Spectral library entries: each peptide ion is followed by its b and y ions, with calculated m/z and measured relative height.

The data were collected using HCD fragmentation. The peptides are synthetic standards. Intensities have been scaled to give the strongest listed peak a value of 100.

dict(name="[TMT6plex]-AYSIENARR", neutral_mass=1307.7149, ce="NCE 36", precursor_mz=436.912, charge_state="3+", msms={551.303: (100, "b3"), 175.119: (70, "y1"), 464.271: (48, "b2"), 258.654: (35, "y4^2+"), 301.207: (23, "b1"), 504.765: (21, "y8^2+"), 664.387: (19, "b4"), 793.429: (14, "b5"), 567.809: (12, "b8^2+"), 645.343: (10, "y5"), 516.300: (9, "y4"), 423.233: (8, "y7^2+"), 201.632: (5, "y3^2+"), 323.175: (4, "y5^2+"), 402.257: (4, "y3"), 845.459: (4, "y7"), 907.472: (4, "b6"), 978.509: (4, "b7"), 331.220: (3, "y2"), 379.717: (3, "y6^2+"), 758.427: (3, "y6"), 1008.522: (1, "y8")})

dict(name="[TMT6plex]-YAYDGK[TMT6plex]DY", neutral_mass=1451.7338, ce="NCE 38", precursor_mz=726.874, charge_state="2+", msms={711.387: (100, "y4"), 742.361: (88, "b4"), 393.234: (76, "b1"), 636.337: (60, "b7^2+"), 464.271: (56, "b2"), 1060.515: (27, "y7"), 826.414: (21, "y5"), 627.334: (19, "b3"), 989.478: (18, "y6"), 578.824: (11, "b6^2+"), 654.366: (7, "y3"), 799.382: (7, "b5")})

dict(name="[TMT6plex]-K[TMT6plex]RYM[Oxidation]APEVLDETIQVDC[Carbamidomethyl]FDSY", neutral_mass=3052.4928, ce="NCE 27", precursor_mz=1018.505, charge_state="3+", msms={1011.061: (100, "b13^2+"), 1075.090: (96, "b14^2+"), 954.519: (83, "b12^2+"), 1124.624: (65, "b15^2+"), 839.474: (61, "b10^2+"), 1182.138: (48, "b16^2+"), 903.995: (35, "b11^2+"), 269.113: (26, "y2"), 725.418: (22, "b8^2+"), 781.960: (22, "b9^2+"), 182.081: (13, "y1"), 675.884: (13, "b7^2+"), 691.239: (13, "y5"), 1033.393: (13, "y8"), 1262.153: (13, "b17^2+"), 384.140: (9, "y3"), 806.266: (9, "y6"), 1393.201: (9, "b19^2+"), 531.209: (4, "y4"), 905.335: (4, "y7"), 1335.687: (4, "b18^2+")})

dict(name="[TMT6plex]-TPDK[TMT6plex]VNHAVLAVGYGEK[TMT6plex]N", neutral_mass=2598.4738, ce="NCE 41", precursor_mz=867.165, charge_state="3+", msms={625.867: (100, "b7^2+"), 661.385: (77, "b8^2+"), 331.218: (46, "b1"), 557.337: (41, "b6^2+"), 543.298: (33, "b3"), 710.919: (33, "b9^2+"), 896.468: (27, "y6"), 490.319: (25, "y2"), 676.383: (18, "y4"), 767.461: (14, "b10^2+"), 1066.573: (13, "y8"), 450.781: (11, "b4^2+"), 995.536: (11, "y7"), 500.316: (9, "b5^2+"), 839.446: (9, "y5"), 1113.667: (8, "b6"), 619.361: (7, "y3"), 1179.657: (7, "y9"), 802.980: (6, "b11^2+"), 900.555: (5, "b4"), 999.624: (3, "b5"), 133.061: (2, "y1"), 1278.725: (2, "y10")})